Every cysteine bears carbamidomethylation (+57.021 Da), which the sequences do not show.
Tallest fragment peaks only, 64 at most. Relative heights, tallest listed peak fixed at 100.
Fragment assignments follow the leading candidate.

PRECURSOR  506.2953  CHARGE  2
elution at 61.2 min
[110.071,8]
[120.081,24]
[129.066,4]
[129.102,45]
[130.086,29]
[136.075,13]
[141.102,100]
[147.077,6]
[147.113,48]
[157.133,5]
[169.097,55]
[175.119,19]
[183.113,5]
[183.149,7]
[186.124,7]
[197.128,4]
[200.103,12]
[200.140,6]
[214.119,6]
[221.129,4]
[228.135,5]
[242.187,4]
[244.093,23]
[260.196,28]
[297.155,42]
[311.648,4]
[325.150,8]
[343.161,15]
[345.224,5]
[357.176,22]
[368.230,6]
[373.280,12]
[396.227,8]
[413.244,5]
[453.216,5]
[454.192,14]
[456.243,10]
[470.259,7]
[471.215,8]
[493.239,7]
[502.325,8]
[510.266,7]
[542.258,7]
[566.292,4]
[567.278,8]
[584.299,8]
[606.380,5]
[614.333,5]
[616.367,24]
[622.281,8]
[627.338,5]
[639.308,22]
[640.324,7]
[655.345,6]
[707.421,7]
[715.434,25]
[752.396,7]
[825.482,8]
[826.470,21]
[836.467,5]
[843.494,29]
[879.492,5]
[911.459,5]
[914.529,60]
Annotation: y_1 147.11; y_2 260.20; y_3 373.28; y_4 502.33; y_5 616.37; y_6 715.43; y_7 843.49; y_8 914.53; b_2 169.10; b_3 297.16; b_4 396.23; b_5 510.27; b_6 639.31; b_7 752.40; y_1-H2O 129.10; y_1-NH3 130.09; y_2-H2O 242.19; y_7-H2O 825.48; y_7-NH3 826.47; y_7-H2O^2+ 413.24; b_5-NH3 493.24; b_6-NH3 622.28; a_2 141.10; a_4 368.23; VN-CO internal 186.12; AQ internal 200.10; QV-CO internal 200.14; VN internal 214.12; QV internal 228.14; NE internal 244.09; VNE-H2O internal 325.15; VNE internal 343.16; NEL internal 357.18; VNEL internal 456.24; NELL internal 470.26
Top candidate: PAQVNELLK
ID confidence: 0.99
Elemental formula: C45H78N12O14; Error: +0.0 ppm; Share of listed intensity explained: 78%; Bonds covered: 8 of 8; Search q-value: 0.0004; Organism: Cupriavidus metallidurans; Residues the ladder does not order: none

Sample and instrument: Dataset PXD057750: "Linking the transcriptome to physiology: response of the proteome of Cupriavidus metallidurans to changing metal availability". The sample was prepared from Cupriavidus metallidurans CH34. Proteins were subjected to digestion with trypsin. Instrument = Orbitrap Exploris 480; fragmentation = HCD.